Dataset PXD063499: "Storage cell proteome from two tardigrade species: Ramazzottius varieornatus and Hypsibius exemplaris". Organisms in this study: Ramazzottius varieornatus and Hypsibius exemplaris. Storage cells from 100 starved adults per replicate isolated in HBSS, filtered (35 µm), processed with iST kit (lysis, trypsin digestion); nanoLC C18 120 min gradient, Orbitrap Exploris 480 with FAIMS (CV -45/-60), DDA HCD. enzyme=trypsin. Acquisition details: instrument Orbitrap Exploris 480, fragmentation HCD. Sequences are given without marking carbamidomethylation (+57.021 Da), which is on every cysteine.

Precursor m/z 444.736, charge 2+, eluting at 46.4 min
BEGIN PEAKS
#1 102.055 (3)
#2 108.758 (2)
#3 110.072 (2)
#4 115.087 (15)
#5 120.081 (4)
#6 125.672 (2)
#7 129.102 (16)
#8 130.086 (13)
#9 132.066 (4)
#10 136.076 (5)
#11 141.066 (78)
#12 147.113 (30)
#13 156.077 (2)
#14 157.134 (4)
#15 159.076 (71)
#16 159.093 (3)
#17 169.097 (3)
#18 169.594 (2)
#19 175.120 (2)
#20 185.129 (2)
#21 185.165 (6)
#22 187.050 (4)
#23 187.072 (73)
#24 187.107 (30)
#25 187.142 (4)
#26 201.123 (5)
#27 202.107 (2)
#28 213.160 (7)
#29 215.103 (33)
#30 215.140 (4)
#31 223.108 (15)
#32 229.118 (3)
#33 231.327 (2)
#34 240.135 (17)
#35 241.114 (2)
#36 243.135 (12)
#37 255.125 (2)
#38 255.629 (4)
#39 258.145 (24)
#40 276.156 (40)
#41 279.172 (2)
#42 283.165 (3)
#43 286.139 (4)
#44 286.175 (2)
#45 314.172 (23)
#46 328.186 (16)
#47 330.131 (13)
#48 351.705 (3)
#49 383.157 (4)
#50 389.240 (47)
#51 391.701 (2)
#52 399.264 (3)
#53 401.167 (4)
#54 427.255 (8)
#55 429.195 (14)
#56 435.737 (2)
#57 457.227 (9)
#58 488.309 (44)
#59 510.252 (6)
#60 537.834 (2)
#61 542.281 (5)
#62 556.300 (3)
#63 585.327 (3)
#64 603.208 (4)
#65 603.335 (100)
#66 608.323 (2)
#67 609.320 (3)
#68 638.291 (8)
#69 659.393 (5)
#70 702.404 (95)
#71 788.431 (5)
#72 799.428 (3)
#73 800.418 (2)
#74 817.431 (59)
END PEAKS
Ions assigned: y1 (147.113) | y2 (276.156) | y3 (389.240) | y4 (488.309) | y5 (603.335) | y6 (702.404) | y6++ (351.705) | y7 (817.431) | b2 (187.072) | b3 (286.139) | b4 (401.167) | y1-H2O (129.102) | y1-NH3 (130.086) | y5-H2O (585.327) | y7-H2O (799.428) | b4-H2O (383.157) | a2 (159.076) | a3 (258.145) | precursor-H2O++ (435.737) | VL-CO internal (185.165) | DV-CO internal (187.107) | VL internal (213.160) | DV internal (215.103) | LE-CO internal (215.140) | LE internal (243.135) | VDV internal (314.172) | DVL internal (328.186) | DVD internal (330.131) | VDVL internal (427.255) | DVDV internal (429.195) | DVLE internal (457.227) | immonium E (102.055)
Shortlist:
* ADVDVLEK | 99%
PTMs: none
Elemental formula: C38H65N9O15
Backbone bonds with an ion: 7 of 7
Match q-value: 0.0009
From protein: Globin domain-containing protein (RvY_17919, A0A1D1W7H5)
Residues: 8-15
Taxon: Ramazzottius varieornatus
Residues whose order the peaks leave open: none